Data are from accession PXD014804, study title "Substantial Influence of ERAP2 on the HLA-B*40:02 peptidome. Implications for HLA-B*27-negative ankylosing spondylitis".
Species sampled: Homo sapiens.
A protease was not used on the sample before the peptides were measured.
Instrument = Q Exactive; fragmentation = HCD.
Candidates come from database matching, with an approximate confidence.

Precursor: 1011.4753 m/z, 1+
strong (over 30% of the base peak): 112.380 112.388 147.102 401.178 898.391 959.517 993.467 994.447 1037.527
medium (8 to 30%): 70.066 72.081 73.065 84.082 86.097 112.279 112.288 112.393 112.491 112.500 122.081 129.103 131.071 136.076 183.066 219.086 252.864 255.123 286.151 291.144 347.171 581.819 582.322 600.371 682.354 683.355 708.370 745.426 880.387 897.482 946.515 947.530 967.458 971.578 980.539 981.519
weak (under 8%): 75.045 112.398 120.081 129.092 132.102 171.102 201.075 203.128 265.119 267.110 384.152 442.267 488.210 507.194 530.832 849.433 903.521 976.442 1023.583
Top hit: REDSGTFSL
Match confidence: 0.98
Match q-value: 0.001
Measured neutral mass: 1010.468 Da
Order not shown by the fragments: R1-E2, G5-S8
Matched peaks: 86.097 [L/I immonium]; 120.081 [F immonium]; 132.102 [y1]; 286.151 [b2]; 401.178 [b3]; 488.210 [b4]; 880.387 [b8]; 993.467 [p-H2O]; 994.447 [p-NH3]